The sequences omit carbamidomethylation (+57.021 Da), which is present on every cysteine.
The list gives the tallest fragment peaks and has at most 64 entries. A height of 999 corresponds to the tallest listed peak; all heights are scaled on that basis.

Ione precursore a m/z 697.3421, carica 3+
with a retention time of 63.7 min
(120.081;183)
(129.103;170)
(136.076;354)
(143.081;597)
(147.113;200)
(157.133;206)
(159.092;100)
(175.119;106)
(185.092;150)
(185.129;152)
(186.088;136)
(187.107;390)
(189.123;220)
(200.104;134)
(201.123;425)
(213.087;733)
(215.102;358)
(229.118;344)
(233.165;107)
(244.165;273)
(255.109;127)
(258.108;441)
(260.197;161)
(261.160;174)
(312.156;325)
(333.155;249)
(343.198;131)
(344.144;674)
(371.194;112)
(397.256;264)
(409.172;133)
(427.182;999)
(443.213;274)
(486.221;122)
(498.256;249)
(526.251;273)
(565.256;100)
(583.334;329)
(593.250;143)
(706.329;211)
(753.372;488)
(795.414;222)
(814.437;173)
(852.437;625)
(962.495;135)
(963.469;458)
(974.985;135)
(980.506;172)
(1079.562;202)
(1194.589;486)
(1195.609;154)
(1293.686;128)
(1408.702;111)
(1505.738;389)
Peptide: (carb)-VDIDVPDVDVQGPDWHLK
Match confidence: near certain
Lower-ranked matches: none
Modifications: carbamylation on the N-terminus; Chemical formula: C93H140N24O31; Monoisotopic mass: 2089.0116 Da; Precursor error: -3.4 ppm; Share of listed intensity explained: 55%; Bond coverage: 13 of 17; Order taken from the database: P6-V8, V10-Q11, P13-D14
Fragment annotation:
* 129.103 = y1-H2O
* 143.081 = b1
* 147.113 = y1
* 159.092 = imm(W)
* 258.108 = b2
* 260.197 = y2
* 312.156 = int. DVP
* 343.198 = a3
* 344.144 = int. DID
* 371.194 = b3
* 397.256 = y3
* 427.182 = int. DVPD
* 443.213 = int. DIDV
* 486.221 = b4
* 526.251 = int. PDVDV
* 583.334 = y4
* 753.372 = y13++
* 795.414 = y6
* 852.437 = y7
* 963.469 = y8-NH3
* 1079.562 = y9
* 1194.589 = y10
* 1505.738 = y13

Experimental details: Species sampled: Homo sapiens. Recorded for this sample: clinical group: histologically normal; time: adult; material: monocytes; extract: basic reversed-phase peptide fractionation; method: basic reversed-phase fractionation, LTQ Orbitrap Elite; fraction: 07. The sample was digested using trypsin. Precursors were fragmented using HCD.